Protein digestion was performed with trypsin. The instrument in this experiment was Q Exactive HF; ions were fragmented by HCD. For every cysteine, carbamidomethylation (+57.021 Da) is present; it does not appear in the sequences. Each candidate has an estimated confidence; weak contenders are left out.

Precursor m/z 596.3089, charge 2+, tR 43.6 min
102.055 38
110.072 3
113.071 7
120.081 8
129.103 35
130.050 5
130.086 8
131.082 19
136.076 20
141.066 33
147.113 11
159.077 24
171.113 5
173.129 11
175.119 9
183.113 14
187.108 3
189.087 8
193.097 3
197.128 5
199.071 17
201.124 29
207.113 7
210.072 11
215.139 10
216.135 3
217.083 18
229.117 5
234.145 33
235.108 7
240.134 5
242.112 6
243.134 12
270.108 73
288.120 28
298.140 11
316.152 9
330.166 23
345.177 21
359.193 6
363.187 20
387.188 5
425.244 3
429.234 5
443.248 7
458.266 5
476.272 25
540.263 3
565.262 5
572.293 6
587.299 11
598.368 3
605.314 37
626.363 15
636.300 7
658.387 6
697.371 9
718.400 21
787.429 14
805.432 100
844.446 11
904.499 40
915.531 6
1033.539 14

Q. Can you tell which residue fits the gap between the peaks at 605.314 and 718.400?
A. It works out to 113.086, which fits leucine or isoleucine (L/I) (residue mass 113.084).

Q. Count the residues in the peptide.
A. Peptide length = 11 residues.

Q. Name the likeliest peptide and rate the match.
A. ASEVSIEIESK [0.99]

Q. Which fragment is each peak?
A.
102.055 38 Imm-E
110.072 3 unknown
113.071 7 unknown
120.081 8 unknown
129.103 35 y_1-H2O
130.050 5 unknown
130.086 8 y_1-NH3
131.082 19 a_2
136.076 20 unknown
141.066 33 b_2-H2O
147.113 11 y_1
159.077 24 b_2
171.113 5 unknown
173.129 11 internal SI-CO
175.119 9 unknown
183.113 14 internal SI-H2O
187.108 3 internal VS
189.087 8 internal SE-CO
193.097 3 unknown
197.128 5 unknown
199.071 17 internal SE-H2O
201.124 29 internal SI
207.113 7 unknown
210.072 11 unknown
215.139 10 internal IE-CO
216.135 3 y_2-H2O
217.083 18 internal SE
229.117 5 internal EV
234.145 33 y_2
235.108 7 unknown
240.134 5 unknown
242.112 6 unknown
243.134 12 internal IE
270.108 73 b_3-H2O
288.120 28 b_3
298.140 11 internal SEV-H2O
316.152 9 internal SEV
330.166 23 internal SIE
345.177 21 y_3-H2O
359.193 6 a_4
363.187 20 y_3
387.188 5 b_4
425.244 3 unknown
429.234 5 internal EVSI
443.248 7 internal SIEI
458.266 5 y_4-H2O
476.272 25 y_4
540.263 3 unknown
565.262 5 unknown
572.293 6 unknown
587.299 11 b_6
598.368 3 unknown
605.314 37 y_5
626.363 15 unknown
636.300 7 unknown
658.387 6 unknown
697.371 9 unknown
718.400 21 y_6
787.429 14 unknown
805.432 100 y_7
844.446 11 unknown
904.499 40 y_8
915.531 6 unknown
1033.539 14 y_9

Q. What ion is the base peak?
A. m/z 805.432: y_7, the last 7 residues (SIEIESK), charge 1+.

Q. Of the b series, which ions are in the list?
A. b2, b3, b4 and b6.

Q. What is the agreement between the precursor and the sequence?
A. The error is +0.2 ppm relative to the theoretical m/z of 596.3088.

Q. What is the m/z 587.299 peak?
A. The m/z 587.299 peak is b_6, meaning the first 6 residues (ASEVSI), charge 1+.